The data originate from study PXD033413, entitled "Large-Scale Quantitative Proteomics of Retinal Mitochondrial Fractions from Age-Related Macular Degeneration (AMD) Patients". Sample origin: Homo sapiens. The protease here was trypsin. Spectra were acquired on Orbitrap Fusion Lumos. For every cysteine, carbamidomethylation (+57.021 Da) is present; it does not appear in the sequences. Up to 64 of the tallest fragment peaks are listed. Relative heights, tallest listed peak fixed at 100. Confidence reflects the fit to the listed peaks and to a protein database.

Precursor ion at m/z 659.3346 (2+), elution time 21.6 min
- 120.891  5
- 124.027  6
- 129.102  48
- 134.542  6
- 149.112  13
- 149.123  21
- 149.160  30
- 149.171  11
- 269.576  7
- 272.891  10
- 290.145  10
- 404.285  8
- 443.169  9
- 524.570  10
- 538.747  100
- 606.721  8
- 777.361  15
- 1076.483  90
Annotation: 290.145 y2 +DR; 777.361 y6; 1076.483 y9 +PSD; 538.747 y9²⁺
Proposed peptides: {"KLPSDTEKEDR": 0.90}
Modified residues: none
Calculated mass: 1316.6572 Da
Precursor mass error: -1.9 ppm
Backbone bonds with an ion: 3 of 10
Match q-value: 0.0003
Source protein: Reticulon-4 (RTN4, Q9NQC3)
Protein's organism: Homo sapiens